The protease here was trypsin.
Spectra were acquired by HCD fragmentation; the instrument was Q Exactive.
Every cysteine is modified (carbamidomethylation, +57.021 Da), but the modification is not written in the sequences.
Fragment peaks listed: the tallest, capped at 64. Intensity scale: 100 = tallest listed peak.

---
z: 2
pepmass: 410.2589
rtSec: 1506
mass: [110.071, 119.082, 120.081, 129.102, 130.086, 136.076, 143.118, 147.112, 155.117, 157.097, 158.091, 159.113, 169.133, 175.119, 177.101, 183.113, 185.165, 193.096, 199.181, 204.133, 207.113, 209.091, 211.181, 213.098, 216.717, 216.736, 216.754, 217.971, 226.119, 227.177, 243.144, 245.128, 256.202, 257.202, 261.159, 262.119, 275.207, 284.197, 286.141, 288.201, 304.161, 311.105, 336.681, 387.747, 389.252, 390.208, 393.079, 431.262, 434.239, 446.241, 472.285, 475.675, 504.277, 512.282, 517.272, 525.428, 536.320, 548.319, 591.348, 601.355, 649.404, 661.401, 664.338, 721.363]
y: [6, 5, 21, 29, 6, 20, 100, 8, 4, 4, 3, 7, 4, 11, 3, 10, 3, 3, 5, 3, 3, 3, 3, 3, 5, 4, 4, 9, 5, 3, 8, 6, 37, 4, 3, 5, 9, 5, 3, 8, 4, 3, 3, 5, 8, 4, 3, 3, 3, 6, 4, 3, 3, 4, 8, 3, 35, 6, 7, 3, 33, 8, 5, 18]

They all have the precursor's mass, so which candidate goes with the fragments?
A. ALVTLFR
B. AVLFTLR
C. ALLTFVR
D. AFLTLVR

Answer: B (AVLFTLR).

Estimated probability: 95%
Ion assignments: y1 = 175.12, y2 = 288.20, y3 = 389.25, y4 = 536.32, y5 = 649.40, b3 = 284.20, b4 = 431.26, y1-NH3 = 158.09, a2 = 143.12, a3 = 256.20, int. LF = 261.16, immonium F = 120.08